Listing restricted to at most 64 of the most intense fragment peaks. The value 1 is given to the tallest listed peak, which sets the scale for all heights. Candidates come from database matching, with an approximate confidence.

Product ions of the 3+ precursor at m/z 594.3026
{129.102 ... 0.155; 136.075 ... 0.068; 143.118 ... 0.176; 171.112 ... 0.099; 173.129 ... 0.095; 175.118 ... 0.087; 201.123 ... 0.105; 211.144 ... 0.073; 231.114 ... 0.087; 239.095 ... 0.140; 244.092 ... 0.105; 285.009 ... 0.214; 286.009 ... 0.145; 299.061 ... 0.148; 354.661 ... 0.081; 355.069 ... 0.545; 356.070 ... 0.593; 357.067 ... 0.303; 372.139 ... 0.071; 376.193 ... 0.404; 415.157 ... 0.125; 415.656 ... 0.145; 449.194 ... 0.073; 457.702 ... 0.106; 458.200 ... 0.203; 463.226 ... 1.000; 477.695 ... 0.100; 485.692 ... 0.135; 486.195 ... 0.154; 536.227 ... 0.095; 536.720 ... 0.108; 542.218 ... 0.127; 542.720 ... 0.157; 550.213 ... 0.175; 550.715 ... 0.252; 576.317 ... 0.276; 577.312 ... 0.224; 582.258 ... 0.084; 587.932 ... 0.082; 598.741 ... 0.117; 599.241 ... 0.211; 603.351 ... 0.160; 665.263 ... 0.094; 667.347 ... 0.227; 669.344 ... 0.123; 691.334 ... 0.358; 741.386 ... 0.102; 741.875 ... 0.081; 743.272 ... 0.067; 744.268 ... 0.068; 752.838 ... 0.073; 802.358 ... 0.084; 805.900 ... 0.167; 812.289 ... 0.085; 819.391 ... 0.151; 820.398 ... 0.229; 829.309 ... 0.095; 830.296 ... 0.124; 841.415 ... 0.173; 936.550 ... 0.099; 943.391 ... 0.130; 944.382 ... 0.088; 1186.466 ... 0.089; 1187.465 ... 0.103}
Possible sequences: {"VAEDETEAGVKFTGLSK": 0.90}
Mods: none; Monoisotopic mass: 1779.8891 Da; Mass error: -1.7 ppm; Bond coverage: 4 of 16; Source protein: Amino acid transporter heavy chain SLC3A2 (Slc3a2, P10852); Species: Mus musculus
Peak identities:
{129.102 ... 0.155 <y1-H2O>; 136.075 ... 0.068 <unassigned>; 143.118 ... 0.176 <a2>; 171.112 ... 0.099 <b2>; 173.129 ... 0.095 <unassigned>; 175.118 ... 0.087 <unassigned>; 201.123 ... 0.105 <unassigned>; 211.144 ... 0.073 <unassigned>; 231.114 ... 0.087 <unassigned>; 239.095 ... 0.140 <unassigned>; 244.092 ... 0.105 <unassigned>; 285.009 ... 0.214 <unassigned>; 286.009 ... 0.145 <unassigned>; 299.061 ... 0.148 <unassigned>; 354.661 ... 0.081 <unassigned>; 355.069 ... 0.545 <unassigned>; 356.070 ... 0.593 <unassigned>; 357.067 ... 0.303 <unassigned>; 372.139 ... 0.071 <unassigned>; 376.193 ... 0.404 <unassigned>; 415.157 ... 0.125 <unassigned>; 415.656 ... 0.145 <unassigned>; 449.194 ... 0.073 <unassigned>; 457.702 ... 0.106 <unassigned>; 458.200 ... 0.203 <unassigned>; 463.226 ... 1.000 <unassigned>; 477.695 ... 0.100 <unassigned>; 485.692 ... 0.135 <unassigned>; 486.195 ... 0.154 <unassigned>; 536.227 ... 0.095 <unassigned>; 536.720 ... 0.108 <unassigned>; 542.218 ... 0.127 <unassigned>; 542.720 ... 0.157 <unassigned>; 550.213 ... 0.175 <unassigned>; 550.715 ... 0.252 <unassigned>; 576.317 ... 0.276 <unassigned>; 577.312 ... 0.224 <unassigned>; 582.258 ... 0.084 <unassigned>; 587.932 ... 0.082 <unassigned>; 598.741 ... 0.117 <unassigned>; 599.241 ... 0.211 <unassigned>; 603.351 ... 0.160 <unassigned>; 665.263 ... 0.094 <unassigned>; 667.347 ... 0.227 <unassigned>; 669.344 ... 0.123 <unassigned>; 691.334 ... 0.358 <unassigned>; 741.386 ... 0.102 <y14++>; 741.875 ... 0.081 <unassigned>; 743.272 ... 0.067 <unassigned>; 744.268 ... 0.068 <unassigned>; 752.838 ... 0.073 <unassigned>; 802.358 ... 0.084 <unassigned>; 805.900 ... 0.167 <y15++>; 812.289 ... 0.085 <unassigned>; 819.391 ... 0.151 <unassigned>; 820.398 ... 0.229 <unassigned>; 829.309 ... 0.095 <unassigned>; 830.296 ... 0.124 <unassigned>; 841.415 ... 0.173 <y16++>; 936.550 ... 0.099 <y9>; 943.391 ... 0.130 <unassigned>; 944.382 ... 0.088 <unassigned>; 1186.466 ... 0.089 <unassigned>; 1187.465 ... 0.103 <unassigned>}

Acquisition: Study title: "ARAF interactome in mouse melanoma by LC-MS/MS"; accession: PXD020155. The biological source of the sample is Mus musculus. Conditions of this sample: strain: NRAS-mutated mouse melanoma cells; material: cultured melanoma cells; medium: HAM F-12 with 10% fetal bovine serum; extract: anti-ARAF immunoprecipitation, on-bead tryptic digest. The proteins were cleaved with trypsin. The measurements used Q Exactive HF-X as the mass spectrometer and HCD for fragmentation.